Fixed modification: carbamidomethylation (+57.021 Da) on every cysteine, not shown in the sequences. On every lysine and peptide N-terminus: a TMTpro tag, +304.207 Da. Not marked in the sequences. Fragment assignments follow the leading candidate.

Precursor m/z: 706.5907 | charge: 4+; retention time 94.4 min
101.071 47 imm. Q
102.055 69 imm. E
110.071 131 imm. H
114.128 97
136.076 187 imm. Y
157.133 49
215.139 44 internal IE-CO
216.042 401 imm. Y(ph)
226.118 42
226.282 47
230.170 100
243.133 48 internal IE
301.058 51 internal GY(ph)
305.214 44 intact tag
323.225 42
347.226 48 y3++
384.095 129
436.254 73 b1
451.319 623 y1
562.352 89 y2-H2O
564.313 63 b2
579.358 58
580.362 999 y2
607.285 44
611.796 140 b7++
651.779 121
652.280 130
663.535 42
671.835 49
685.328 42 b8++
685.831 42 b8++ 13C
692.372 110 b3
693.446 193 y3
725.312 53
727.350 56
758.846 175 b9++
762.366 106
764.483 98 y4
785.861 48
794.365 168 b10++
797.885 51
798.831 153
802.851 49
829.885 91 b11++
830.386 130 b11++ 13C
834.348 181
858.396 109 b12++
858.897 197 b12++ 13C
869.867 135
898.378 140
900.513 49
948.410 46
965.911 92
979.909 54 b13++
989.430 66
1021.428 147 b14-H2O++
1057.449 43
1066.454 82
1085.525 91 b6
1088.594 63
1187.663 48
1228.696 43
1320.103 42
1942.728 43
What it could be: {"MQQYTEHFM(ox)AAGY(ph)TAIEK": "75%", "MQQY(ph)TEHFM(ox)AAGYTAIEK": "25%"}
These differ only in where the modification sits.
Protein: Ephrin type-A receptor 2 (EPHA2, P29317)
Position in protein: 918-935
Measured neutral mass: 2822.334 Da

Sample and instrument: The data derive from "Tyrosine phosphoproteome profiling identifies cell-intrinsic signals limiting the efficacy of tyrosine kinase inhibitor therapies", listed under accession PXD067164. The sample under study is from Homo sapiens. Urea lysis, reduction/alkylation, trypsin digestion, C18 desalting, TMTpro labelling and pooling, anti-phosphotyrosine (4G10, PT-66) immunoprecipitation plus Fe-NTA enrichment; 140-min C18 nanoLC gradient, DDA on Orbitrap Exploris 480. Sample details: material: cultured cancer cells; medium: RPMI-1640 with 10% FBS; extract: phosphotyrosine peptide immunoprecipitation then Fe-NTA enrichment. Digest: trypsin. Acquisition: HCD on Orbitrap Exploris 480.